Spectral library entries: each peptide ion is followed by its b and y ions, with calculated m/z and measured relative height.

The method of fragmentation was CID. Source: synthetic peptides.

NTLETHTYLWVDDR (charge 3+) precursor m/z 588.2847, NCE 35
(175.119, 1) "y1"
(216.098, 8) "b2"
(252.624, 1) "y4 2+"
(290.146, 14) "y2"
(329.182, 4) "b3"
(345.664, 19) "y5 2+"
(348.669, 1) "b6 2+"
(399.193, 1) "b7 2+"
(402.206, 9) "y6 2+"
(405.173, 20) "y3"
(458.225, 5) "b4"
(480.725, 8) "b8 2+"
(504.241, 37) "y4"
(534.261, 4) "y8 2+"
(537.267, 17) "b9 2+"
(559.272, 1) "b5"
(602.791, 1) "y9 2+"
(630.306, 27) "b10 2+"
(653.315, 9) "y10 2+"
(690.321, 33) "y5"
(696.331, 1) "b6"
(717.836, 11) "y11 2+"
(737.354, 3) "b12 2+"
(774.378, 100) "y12 2+"
(797.379, 1) "b7"
(803.405, 12) "y6"
(824.902, 2) "y13 2+"
(960.442, 6) "b8"
(966.468, 1) "y7"
(1067.516, 1) "y8"
(1073.526, 10) "b9"
(1259.605, 2) "b10"

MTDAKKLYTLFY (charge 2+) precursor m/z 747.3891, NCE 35
(233.095, 18) "b2"
(329.150, 59) "y2"
(338.178, 1) "b6 2+"
(348.122, 20) "b3"
(419.159, 21) "b4"
(442.234, 4) "y3"
(474.265, 2) "y7 2+"
(476.252, 3) "b8 2+"
(526.776, 4) "b9 2+"
(538.313, 3) "y8 2+"
(543.281, 8) "y4"
(547.254, 9) "b5"
(573.832, 42) "y9 2+"
(583.318, 41) "b10 2+"
(631.345, 36) "y10 2+"
(656.852, 100) "b11 2+"
(675.349, 14) "b6"
(681.869, 26) "y11 2+"
(706.345, 10) "y5"
(788.433, 35) "b7"
(819.429, 5) "y6"
(947.524, 35) "y7"
(951.497, 50) "b8"
(1052.544, 29) "b9"
(1075.619, 18) "y8"
(1146.656, 14) "y9"
(1165.629, 68) "b10"
(1261.683, 12) "y10"
(1312.697, 5) "b11"
(1362.730, 3) "y11"

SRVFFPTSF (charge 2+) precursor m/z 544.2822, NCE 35
(166.086, 10) "y1"
(244.140, 1) "b2"
(253.118, 16) "y2"
(319.176, 1) "b5 2+"
(343.209, 2) "b3"
(354.166, 1) "y3"
(367.703, 2) "b6 2+"
(418.227, 2) "b7 2+"
(451.219, 100) "y4"
(461.743, 35) "b8 2+"
(490.277, 22) "b4"
(598.287, 18) "y5"
(637.346, 96) "b5"
(734.398, 3) "b6"
(745.356, 2) "y6"
(835.446, 31) "b7"
(844.424, 3) "y7"
(922.478, 25) "b8"

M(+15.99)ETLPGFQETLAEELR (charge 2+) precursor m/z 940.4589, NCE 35
(277.085, 2) "b2"
(288.203, 1) "y2"
(378.133, 4) "b3"
(417.246, 2) "y3"
(491.217, 5) "b4"
(546.288, 3) "y4"
(588.270, 1) "b5"
(617.325, 5) "y5"
(618.317, 1) "y10 2+"
(645.291, 1) "b6"
(695.354, 11) "y12 2+"
(730.409, 2) "y6"
(751.896, 6) "y13 2+"
(792.360, 3) "b7"
(802.420, 2) "y14 2+"
(831.457, 3) "y7"
(920.418, 3) "b8"
(960.500, 4) "y8"
(1049.461, 2) "b9"
(1088.558, 9) "y9"
(1150.509, 1) "b10"
(1235.627, 3) "y10"
(1263.593, 2) "b11"
(1292.648, 4) "y11"
(1334.630, 2) "b12"
(1389.701, 100) "y12"
(1463.672, 2) "b13"
(1502.785, 5) "y13"
(1592.715, 1) "b14"
(1603.833, 2) "y14"
(1705.799, 1) "b15"
(1732.875, 1) "y15"

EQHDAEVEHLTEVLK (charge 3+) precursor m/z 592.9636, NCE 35
(180.136, 1) "y3 2+"
(198.087, 1) "b3 2+"
(258.108, 2) "b2"
(260.197, 3) "y2"
(291.119, 1) "b5 2+"
(295.181, 1) "y5 2+"
(359.265, 7) "y3"
(395.167, 3) "b3"
(405.175, 1) "b7 2+"
(420.253, 20) "y7 2+"
(484.774, 6) "y8 2+"
(488.308, 3) "y4"
(510.194, 2) "b4"
(534.308, 19) "y9 2+"
(538.226, 8) "b9 2+"
(581.231, 100) "b5"
(589.356, 6) "y5"
(598.830, 3) "y10 2+"
(634.348, 19) "y11 2+"
(645.291, 1) "b11 2+"
(691.862, 54) "y12 2+"
(702.440, 18) "y6"
(709.813, 5) "b12 2+"
(710.274, 4) "b6"
(759.347, 7) "b13 2+"
(760.391, 45) "y13 2+"
(809.342, 2) "b7"
(815.889, 5) "b14 2+"
(824.420, 1) "y14 2+"
(839.499, 7) "y7"
(938.385, 3) "b8"
(968.541, 3) "y8"
(1067.609, 1) "y9"
(1075.444, 1) "b9"
(1196.652, 1) "y10"
(1267.689, 1) "y11"
(1382.716, 1) "y12"